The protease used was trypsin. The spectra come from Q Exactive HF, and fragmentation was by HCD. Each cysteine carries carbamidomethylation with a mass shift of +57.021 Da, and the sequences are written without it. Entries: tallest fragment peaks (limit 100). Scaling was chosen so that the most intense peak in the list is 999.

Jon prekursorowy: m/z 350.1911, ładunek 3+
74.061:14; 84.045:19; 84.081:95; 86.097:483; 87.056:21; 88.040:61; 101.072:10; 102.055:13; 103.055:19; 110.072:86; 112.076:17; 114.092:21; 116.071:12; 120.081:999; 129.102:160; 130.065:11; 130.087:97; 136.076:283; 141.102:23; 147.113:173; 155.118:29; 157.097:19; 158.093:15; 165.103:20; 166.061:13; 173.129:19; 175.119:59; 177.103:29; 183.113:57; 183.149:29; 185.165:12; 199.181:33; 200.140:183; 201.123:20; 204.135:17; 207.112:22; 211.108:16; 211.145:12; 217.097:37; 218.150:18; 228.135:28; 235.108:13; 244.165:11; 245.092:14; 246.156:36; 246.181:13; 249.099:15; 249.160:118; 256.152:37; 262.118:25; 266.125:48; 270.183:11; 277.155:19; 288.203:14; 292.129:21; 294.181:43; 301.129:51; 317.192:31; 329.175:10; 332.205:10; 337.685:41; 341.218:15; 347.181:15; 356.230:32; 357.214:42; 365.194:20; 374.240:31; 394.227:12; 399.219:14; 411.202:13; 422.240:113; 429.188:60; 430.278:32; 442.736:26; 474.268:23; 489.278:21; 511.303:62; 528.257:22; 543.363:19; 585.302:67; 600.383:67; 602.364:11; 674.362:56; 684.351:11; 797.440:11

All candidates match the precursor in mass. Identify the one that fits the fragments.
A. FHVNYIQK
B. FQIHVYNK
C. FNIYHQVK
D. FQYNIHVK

FNIYHQVK, labeled C. Match counts for b and y ions: 2 for A, 2 for B, 10 for C and 3 for D.

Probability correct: 99%
Labelled peaks:
74.06,y1++
84.05,imm Q-NH3
84.08,imm K-NH3
86.10,imm L/I
87.06,imm N
101.07,imm Q
110.07,imm H
120.08,imm F
129.10,y1-H2O
130.09,y1-NH3
136.08,imm Y
147.11,y1
200.14,int(NI-CO)
228.14,int(NI)
245.09,b2-NH3
246.18,y2
249.16,int(IY-CO)
256.15,y4++
262.12,b2
266.13,int(HQ)
277.16,int(IY)
301.13,int(YH)
329.18,y5-NH3++
337.69,y5++
356.23,y3-H2O
357.21,y3-NH3
365.19,int(HQV)
374.24,y3
394.23,y6++
429.19,int(YHQ)
442.74,y7-NH3++
511.30,y4
528.26,int(NIYH)
674.36,y5